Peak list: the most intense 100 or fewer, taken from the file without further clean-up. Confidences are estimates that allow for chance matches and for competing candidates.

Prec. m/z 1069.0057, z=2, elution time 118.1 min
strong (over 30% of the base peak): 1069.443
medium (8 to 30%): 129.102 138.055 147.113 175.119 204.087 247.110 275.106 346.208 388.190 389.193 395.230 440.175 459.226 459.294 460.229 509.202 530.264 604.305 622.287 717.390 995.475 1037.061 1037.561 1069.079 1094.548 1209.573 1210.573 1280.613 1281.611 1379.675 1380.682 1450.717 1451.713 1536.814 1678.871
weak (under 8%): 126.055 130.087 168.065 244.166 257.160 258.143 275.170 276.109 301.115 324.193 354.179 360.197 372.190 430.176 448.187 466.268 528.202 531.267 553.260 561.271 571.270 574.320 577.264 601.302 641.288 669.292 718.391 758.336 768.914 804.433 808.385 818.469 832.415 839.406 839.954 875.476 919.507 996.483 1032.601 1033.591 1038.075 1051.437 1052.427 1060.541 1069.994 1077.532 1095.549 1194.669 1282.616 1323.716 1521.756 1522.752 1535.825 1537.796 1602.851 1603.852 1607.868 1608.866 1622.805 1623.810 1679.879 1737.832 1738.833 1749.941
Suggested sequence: GT(+27.99)GGVDTAAVADVYDISNIDR, about even / (+27.99)-GTGGVDTAAVADVYDISNIDR, less likely
These differ only in where the modification sits.
Neutral mass: 2135.997 Da
Fragment matches (first sequence): 175.119 (y1) | 301.115 (b4) | 604.305 (y5) | 717.390 (y6) | 718.391 (y6 isotope) | 758.336 (b9) | 832.415 (y7) | 995.475 (y8) | 996.483 (y8 isotope) | 1094.548 (y9) | 1095.549 (y9 isotope) | 1209.573 (y10) | 1210.573 (y10 isotope) | 1280.613 (y11) | 1281.611 (y11 isotope) | 1282.616 (y11 2nd isotope) | 1379.675 (y12) | 1380.682 (y12 isotope) | 1450.717 (y13) | 1451.713 (y13 isotope) | 1521.756 (y14) | 1522.752 (y14 isotope) | 1622.805 (y15) | 1623.810 (y15 isotope) | 1737.832 (y16) | 1738.833 (y16 isotope)

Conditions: Taxon: Mus musculus. Sample details: genotype: wild type; material: skeletal muscle; extract: integral membrane fraction (carbonate-extracted); time: adult. Enzymatic digestion was performed using trypsin.